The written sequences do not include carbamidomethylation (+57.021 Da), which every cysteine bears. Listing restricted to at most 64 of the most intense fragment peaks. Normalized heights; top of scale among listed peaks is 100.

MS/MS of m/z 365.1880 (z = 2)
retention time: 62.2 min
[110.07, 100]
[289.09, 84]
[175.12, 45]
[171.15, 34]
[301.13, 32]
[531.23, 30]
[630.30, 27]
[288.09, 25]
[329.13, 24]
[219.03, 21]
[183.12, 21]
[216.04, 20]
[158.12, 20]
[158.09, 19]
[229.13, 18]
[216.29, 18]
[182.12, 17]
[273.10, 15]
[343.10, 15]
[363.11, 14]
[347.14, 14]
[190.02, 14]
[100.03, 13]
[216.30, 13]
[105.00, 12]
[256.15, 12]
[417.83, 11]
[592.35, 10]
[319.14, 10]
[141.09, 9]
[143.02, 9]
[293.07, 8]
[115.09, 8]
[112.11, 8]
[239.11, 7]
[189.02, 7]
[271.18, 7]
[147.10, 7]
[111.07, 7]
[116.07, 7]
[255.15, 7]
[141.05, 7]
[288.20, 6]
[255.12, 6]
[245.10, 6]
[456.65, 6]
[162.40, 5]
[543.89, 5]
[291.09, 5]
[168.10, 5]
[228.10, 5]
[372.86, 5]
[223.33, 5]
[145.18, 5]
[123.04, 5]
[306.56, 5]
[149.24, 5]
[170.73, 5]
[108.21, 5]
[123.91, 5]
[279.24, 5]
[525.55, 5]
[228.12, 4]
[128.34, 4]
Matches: unknown
Observed mass: 728.361 Da

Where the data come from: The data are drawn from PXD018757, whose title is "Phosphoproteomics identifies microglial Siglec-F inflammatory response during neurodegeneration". Sample species: Mus musculus. Experimental condition: method: TMT labelled, phosphopeptide enrichment, LC-MS/MS; extract: phosphotyrosine enrichment. Proteins were digested with trypsin. The spectra were recorded with HCD fragmentation.